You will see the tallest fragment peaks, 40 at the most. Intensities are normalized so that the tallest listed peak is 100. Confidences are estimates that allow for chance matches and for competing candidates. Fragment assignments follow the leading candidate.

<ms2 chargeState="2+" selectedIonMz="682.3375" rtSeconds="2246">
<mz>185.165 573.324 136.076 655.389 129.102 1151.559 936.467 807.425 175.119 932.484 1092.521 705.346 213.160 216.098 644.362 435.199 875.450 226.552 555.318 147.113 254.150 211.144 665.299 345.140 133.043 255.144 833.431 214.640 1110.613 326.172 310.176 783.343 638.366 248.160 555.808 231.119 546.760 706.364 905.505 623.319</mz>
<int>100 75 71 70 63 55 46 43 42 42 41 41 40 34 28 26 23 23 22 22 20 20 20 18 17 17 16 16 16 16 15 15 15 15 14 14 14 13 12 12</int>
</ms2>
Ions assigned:
mz,ion
147.113,y1 +K
310.176,y2 +Y
932.484,y8
1092.521,y9 +C[+57.0215]
546.760,y9^2
129.102,y1-H2O
254.150,b3-H2O
133.043,C(cam) immonium
136.076,Y immonium
Suggested sequence: ASIC[+57.0215]GTDVHIYK 0.90
Mods: carbamidomethylation on C4 | Molecular formula: C59H94N16O19S | Bond coverage: 4 of 11 | From protein: Theronine dehydrogenase-like Zn-dependent dehydrogenase (Ferpe_1637, H9UDV2) | Position in protein: 47-58 | Protein's organism: Fervidobacterium pennivorans | Neutral mass: 1362.660 Da | Order taken from the database: A1-I3, G5-I10
Probable second peptide in the scan: IVSQEYAPEVTK (2+), giving b2 213.160, y2 248.160, y5 573.324, y6 644.362, y7 807.425, y8 936.467, y10 1151.559

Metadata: Sample species: Fervidobacterium pennivorans DSM 9078. Recorded for this sample: strain: DSM 9078; genome: CP003260. Proteolysis: trypsin. What were the spectra measured on? Orbitrap Exploris 480.